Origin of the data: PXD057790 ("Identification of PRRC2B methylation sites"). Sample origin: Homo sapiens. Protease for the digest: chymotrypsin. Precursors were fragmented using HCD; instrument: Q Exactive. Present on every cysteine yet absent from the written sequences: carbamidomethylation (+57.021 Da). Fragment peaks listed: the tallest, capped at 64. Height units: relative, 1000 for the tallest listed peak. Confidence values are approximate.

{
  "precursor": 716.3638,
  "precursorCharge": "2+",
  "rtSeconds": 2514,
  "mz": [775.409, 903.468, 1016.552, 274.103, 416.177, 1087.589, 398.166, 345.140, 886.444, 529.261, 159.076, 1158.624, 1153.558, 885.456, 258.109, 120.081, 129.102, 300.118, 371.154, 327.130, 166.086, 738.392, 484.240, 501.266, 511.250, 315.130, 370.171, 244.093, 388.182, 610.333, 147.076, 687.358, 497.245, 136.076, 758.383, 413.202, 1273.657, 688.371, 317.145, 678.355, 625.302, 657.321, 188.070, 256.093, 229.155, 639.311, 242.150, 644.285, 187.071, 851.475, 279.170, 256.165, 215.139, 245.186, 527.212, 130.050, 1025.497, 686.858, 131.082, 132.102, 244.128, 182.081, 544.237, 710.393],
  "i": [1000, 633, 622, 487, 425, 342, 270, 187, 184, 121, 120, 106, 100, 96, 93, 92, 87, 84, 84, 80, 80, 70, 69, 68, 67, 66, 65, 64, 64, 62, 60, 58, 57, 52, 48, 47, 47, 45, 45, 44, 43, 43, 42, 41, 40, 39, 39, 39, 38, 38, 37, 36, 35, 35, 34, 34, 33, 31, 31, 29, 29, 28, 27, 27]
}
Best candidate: TGDAAIQPRDQLF
Probability correct: 0.99
Precursor error: -1.6 ppm
Matched intensity: 83%
Backbone bonds with an ion: 10 of 12
Observed mass: 1430.713 Da
Residues the ladder does not order: T1-G2, R9-D10
Peak labels: 775.409 (y6), 903.468 (y7), 1016.552 (y8), 274.103 (b3), 416.177 (b5), 1087.589 (y9), 398.166 (b5-18), 345.140 (b4), 886.444 (y7-17), 529.261 (b6), 159.076 (b2), 1158.624 (y10), 1153.558 (b11), 885.456 (y7-18), 258.109 (internal-DAA), 120.081 (F immonium), 327.130 (b4-18), 166.086 (y1), 501.266 (a6), 511.250 (b6-18), 315.130 (internal-GDAA), 244.093 (internal-DQ), 388.182 (a5), 610.333 (internal-PRDQL), 497.245 (internal-QPRD), 758.383 (y6-17), 1273.657 (y11), 317.145 (a4), 678.355 (y5), 657.321 (b7), 256.093 (b3-18), 639.311 (b7-18), 242.150 (internal-IQ), 187.071 (internal-DA), 279.170 (y2), 256.165 (internal-AAI), 1025.497 (b10), 131.082 (a2)